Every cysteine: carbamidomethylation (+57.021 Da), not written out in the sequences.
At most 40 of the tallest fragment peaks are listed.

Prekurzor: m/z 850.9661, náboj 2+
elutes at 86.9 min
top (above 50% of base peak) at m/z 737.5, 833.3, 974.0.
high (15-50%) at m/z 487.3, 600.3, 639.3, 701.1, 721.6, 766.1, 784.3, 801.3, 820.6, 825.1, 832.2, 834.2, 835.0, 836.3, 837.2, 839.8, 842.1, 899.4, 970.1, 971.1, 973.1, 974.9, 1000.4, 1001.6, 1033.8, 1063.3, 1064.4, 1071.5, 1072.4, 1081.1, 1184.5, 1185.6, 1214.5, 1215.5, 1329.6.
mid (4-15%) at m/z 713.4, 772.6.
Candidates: {"GIAMEQATDALINLIK": 0.99}
Elemental formula: C74H129N19O24S
Calculated monoisotopic mass: 1699.9179 Da
Mass error: -0.1 ppm
Intensity explained: 28%
Precursor neutral mass: 1699.918 Da
Annotated peaks: 487.3 -> y4, 600.3 -> y5, 1000.4 -> y9, 1214.5 -> b12, 842.1 -> parent-18(2+), 899.4 -> y8, 784.3 -> y7, 1071.5 -> y10, 766.1 -> y14(2+), 701.1 -> b7, 1215.5 -> b12+i, 713.4 -> y6

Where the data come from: Digestion protease: trypsin. The method of fragmentation was CID. Low-resolution MS/MS; allow 0.5 m/z on fragment masses.